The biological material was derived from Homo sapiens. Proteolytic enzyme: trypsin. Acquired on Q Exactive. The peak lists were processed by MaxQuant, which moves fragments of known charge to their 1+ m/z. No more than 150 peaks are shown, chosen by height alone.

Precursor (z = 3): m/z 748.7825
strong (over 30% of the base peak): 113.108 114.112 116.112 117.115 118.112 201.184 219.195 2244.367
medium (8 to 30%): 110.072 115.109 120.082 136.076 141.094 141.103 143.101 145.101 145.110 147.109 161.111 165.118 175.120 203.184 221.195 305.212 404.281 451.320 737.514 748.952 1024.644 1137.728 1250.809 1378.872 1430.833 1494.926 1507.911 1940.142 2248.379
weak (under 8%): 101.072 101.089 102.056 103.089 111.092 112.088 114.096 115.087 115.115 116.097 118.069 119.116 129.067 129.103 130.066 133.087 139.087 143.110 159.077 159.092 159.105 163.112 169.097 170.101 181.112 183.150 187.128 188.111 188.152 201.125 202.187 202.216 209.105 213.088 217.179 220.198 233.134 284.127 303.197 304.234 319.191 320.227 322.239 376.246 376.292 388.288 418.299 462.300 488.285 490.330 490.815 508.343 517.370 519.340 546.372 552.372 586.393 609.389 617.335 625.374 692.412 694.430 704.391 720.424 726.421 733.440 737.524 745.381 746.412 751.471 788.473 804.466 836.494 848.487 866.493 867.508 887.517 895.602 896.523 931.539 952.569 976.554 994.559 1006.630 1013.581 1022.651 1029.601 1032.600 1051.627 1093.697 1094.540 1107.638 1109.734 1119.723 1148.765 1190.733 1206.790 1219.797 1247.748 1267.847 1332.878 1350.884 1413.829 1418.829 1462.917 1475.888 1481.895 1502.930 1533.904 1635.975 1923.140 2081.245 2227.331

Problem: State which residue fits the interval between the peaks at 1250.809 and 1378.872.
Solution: Observed difference: 128.063. Matching residue: glutamine (Q). Residue mass: 128.059.

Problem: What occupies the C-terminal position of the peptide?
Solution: Lysine, symbol K.

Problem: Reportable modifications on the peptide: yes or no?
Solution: Yep: an iTRAQ 8-plex tag on the N-terminus, an iTRAQ 8-plex tag on K1 and an iTRAQ 8-plex tag on K11.

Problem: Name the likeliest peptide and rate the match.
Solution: (+304.21)-K(+304.21)WTLLQEQGTK(+304.21)
Estimated confidence: almost certain, 99%

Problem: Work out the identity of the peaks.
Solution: 101.072 [immonium Q] | 102.056 [immonium E] | 113.108 [reporter] | 114.112 [reporter] | 115.109 [reporter] | 115.115 [reporter] | 116.112 [reporter] | 117.115 [reporter] | 118.112 [reporter] | 119.116 [reporter] | 159.092 [immonium W] | 305.212 [intact tag] | 451.320 [y1] | 462.300 [b2 2+] | 552.372 [y2] | 609.389 [y3] | 720.424 [y4-NH3] | 737.514 [b1] | 848.487 [y5-H2O] | 866.493 [y5] | 895.602 [a2] | 994.559 [y6] | 1006.630 [b3-H2O] | 1024.644 [b3] | 1107.638 [y7] | 1109.734 [a4] | 1119.723 [b4-H2O] | 1137.728 [b4] | 1250.809 [b5] | 1350.884 [a6] | 1378.872 [b6] | 1507.911 [b7] | 1635.975 [b8] | 2244.367 [prec]

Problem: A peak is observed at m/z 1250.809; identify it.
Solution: The signal at m/z 1250.809 is annotated b5: the first 5 residues (KWTLL), charge 1+.

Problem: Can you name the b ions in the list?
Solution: b1, b2, b3, b4, b5, b6, b7 and b8.

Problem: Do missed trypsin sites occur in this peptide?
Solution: Missed after K1; count 1.